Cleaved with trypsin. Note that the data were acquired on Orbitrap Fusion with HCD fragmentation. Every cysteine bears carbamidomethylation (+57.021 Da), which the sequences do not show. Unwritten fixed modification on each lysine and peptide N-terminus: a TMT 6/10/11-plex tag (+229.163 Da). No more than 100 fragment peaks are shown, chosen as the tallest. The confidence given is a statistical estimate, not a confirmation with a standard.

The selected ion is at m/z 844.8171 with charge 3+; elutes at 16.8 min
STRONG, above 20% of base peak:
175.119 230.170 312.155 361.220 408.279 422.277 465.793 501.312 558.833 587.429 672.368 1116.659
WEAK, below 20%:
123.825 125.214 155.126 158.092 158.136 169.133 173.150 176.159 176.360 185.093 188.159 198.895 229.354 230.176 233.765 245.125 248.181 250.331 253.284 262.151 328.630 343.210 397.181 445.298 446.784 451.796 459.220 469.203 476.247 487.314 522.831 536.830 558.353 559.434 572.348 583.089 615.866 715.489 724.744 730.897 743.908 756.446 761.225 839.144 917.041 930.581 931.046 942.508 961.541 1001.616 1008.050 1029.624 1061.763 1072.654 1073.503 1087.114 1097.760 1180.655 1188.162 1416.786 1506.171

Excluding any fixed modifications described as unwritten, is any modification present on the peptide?
Modifications to report: none.

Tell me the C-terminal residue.
R, that is, arginine.

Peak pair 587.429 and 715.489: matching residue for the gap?
A gap of 128.060 fits glutamine (Q), residue mass 128.059.

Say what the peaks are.
tag ion: 230.170
y3: 361.220
y1: 175.119
b5(2+): 501.312
y6: 672.368
b1: 587.429
y8(2+): 558.833
b4(2+): 465.793
y8: 1116.659
PVD internal: 312.155
b3(2+): 422.277
b6(2+): 536.830
y2-17: 245.125
SK internal: 445.298
a1: 559.434
b4: 930.581
y3-18: 343.210
b10: 1416.786
b6: 1072.654
y2: 262.151
b5: 1001.616
b7(2+): 572.348
y4: 476.247
y1-17: 158.092
y7: 1029.624
b12(2+): 931.046
precursor-17(3+): 839.144
y4-17: 459.220
y12(2+): 730.897
b8(2+): 615.866
b2: 715.489

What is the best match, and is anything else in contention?
KQQSAAASADSKPVDVSR
Confidence in the match: very strong, 99%

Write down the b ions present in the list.
b1, b2, b3, b4, b5, b6, b7, b8, b10 and b12.

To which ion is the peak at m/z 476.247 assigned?
The annotation at m/z 476.247 is y4, which stands for the last 4 residues (DVSR), charge 1+.